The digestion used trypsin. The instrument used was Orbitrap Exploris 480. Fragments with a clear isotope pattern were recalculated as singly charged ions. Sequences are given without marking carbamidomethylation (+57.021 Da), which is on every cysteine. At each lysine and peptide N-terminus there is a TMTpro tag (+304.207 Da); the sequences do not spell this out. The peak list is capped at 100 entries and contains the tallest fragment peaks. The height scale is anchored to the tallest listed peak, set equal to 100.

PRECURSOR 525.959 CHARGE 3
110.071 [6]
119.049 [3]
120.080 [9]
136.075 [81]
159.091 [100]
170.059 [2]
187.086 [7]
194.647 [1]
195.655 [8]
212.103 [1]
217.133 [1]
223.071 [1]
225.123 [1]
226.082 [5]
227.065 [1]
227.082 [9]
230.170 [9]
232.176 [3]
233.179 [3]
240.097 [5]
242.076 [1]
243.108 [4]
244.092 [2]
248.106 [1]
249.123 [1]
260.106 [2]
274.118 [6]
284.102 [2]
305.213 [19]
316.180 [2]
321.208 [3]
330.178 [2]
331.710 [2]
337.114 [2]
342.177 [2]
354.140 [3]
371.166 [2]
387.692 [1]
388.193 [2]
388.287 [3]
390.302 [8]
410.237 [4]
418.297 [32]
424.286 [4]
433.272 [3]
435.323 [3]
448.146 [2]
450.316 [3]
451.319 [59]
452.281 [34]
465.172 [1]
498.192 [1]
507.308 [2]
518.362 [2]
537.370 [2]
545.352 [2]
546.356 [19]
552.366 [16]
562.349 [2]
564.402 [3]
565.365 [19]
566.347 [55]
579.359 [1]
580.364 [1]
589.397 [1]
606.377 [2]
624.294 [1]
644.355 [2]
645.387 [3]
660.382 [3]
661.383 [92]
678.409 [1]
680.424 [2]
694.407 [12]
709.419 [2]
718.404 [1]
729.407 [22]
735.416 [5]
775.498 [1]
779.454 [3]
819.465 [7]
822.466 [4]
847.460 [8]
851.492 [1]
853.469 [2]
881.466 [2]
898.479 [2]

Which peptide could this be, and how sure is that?
* IQDWYDK: 98%

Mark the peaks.
mz,ion
451.319,y1
566.347,y2
729.407,y3
418.297,b1
546.356,b2
661.383,b3
847.460,b4
644.355,b3-NH3
390.302,a1
518.362,a2
819.465,a4
244.092,int. QD
136.075,imm Y
159.091,imm W
305.213,tag ion

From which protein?
Keratin, type I cytoskeletal 9 (KRT9, P35527, Homo sapiens), residues 185 to 191.

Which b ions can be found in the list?
b1, b2, b3 and b4.

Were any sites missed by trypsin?
No missed cleavages.